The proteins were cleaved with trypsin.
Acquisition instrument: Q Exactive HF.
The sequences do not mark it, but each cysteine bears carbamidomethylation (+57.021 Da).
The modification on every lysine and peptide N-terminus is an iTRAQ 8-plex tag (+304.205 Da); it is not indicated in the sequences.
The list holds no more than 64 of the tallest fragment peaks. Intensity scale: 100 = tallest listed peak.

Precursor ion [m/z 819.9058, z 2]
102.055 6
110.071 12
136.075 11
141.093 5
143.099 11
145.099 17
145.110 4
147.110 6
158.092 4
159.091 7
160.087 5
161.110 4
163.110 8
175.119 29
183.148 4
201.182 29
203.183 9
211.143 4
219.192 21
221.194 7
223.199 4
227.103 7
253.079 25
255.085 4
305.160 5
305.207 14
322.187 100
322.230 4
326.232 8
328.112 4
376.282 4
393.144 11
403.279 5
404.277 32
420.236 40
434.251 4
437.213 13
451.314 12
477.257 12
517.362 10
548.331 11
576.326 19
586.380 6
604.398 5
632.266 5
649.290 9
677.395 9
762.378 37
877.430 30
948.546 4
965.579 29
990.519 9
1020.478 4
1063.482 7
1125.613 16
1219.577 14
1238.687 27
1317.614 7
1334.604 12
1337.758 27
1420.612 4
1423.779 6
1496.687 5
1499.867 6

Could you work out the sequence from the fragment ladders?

Neutral precursor mass: 1637.797 Da, from m/z 819.9058 at charge 2+.

y ions, from the C-terminus, starting at water plus a proton (19.018):
y1 175.119: +156.101 = R
y2 322.187: +147.068 = F
y3 437.213: +115.026 = D
y5 649.290: +212.077 = a gap that fits D + P (order open)
y6 762.378: +113.088 = L/I
y8 1063.482: +301.104 = a gap that fits D + W (order open)
y? 1219.577: +156.095 = a gap that fits R, or G + V (order open)
Final y -> MH+: 419.23 = D with the terminal +304.21

The b series goes from the N-terminus, and its starting value is a proton (1.007):
b1 420.236: +419.229 = D with the terminal +304.21
b2 477.257: +57.021 = G
b3 576.326: +99.069 = V
b5 877.430: +301.104 = a gap that fits D + W (order open)
b6 990.519: +113.089 = L/I
b? 1317.614: +327.095 = a gap (residues unknown)
From the final b ion to the whole peptide (MH+ minus water): 303.18 = a gap that fits F + R (order open)

Putting the steps together: DGV[301.104]L[212.077]DFR. This is not a full sequence. Each L may be isoleucine.

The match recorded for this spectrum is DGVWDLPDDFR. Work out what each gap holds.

WD accounts for the 301.104 gap (calc. 301.106).
PD accounts for the 212.077 gap (calc. 212.080).
The whole peptide comes to 1637.799 Da, against 1637.797 measured.

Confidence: 99%
Assignments:
322.187: y2
420.236: b1
762.378: y6
877.430: b5
175.119: y1
576.326: b3
1219.577: y10
437.213: y3
477.257: b2
548.331: a3
990.519: b6
649.290: y5
1317.614: b9
159.091: immonium W
1063.482: y8
632.266: y5-NH3
305.160: y2-NH3
183.148: internal-LP-CO
328.112: internal-PDD
211.143: internal-LP
158.092: y1-NH3